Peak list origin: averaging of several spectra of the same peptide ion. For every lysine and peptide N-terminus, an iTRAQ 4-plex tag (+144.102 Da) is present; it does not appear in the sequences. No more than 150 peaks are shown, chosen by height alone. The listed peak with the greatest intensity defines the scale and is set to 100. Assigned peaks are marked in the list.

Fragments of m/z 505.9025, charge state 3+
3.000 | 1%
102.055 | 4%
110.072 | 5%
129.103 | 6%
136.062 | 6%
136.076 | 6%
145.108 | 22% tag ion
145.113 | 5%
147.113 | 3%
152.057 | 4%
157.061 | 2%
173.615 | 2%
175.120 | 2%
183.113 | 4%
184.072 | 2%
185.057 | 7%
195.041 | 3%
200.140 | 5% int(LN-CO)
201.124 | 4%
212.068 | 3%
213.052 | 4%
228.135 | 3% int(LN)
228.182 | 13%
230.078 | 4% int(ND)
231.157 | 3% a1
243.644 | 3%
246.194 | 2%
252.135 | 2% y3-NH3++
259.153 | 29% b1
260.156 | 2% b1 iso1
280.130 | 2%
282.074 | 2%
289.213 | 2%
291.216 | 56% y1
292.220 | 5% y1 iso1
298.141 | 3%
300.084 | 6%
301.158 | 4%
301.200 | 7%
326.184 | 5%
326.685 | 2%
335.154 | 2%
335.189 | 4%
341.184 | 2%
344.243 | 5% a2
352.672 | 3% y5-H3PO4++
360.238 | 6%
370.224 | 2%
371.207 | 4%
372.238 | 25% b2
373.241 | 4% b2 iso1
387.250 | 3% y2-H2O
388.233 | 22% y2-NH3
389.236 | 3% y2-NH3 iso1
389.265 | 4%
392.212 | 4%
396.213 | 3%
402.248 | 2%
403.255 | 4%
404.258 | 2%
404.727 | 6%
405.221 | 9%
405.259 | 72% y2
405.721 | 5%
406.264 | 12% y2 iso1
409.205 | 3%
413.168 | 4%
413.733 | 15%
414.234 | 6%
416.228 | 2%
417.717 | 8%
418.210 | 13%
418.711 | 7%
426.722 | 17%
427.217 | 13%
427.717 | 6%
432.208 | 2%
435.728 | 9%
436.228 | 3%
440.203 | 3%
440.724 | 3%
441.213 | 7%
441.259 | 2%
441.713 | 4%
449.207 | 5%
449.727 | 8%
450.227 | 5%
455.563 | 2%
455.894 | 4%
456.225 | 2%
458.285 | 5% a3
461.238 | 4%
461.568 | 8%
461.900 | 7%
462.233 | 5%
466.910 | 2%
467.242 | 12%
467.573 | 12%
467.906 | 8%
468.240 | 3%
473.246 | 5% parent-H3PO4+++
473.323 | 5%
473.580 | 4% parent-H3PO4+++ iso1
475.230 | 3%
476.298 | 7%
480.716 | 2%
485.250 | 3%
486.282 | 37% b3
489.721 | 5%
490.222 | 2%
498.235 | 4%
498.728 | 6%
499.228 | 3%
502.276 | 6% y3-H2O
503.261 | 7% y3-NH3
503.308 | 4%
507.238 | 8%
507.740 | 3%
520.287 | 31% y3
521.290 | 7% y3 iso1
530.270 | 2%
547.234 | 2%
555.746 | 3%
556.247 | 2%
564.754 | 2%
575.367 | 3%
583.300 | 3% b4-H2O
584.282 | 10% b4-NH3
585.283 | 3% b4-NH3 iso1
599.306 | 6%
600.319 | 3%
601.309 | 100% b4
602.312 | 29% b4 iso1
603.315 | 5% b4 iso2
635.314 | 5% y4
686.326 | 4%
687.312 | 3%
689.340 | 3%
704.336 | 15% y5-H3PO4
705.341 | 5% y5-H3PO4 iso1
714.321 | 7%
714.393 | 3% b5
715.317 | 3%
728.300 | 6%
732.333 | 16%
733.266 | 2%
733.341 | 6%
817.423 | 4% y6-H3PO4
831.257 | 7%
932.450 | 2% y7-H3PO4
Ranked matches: {"NLNDIS[+79.9663]DDNK": "99%"}
Modified residues: phosphorylation on S6

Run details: organism=Plasmodium falciparum. Which fragmentation method? HCD.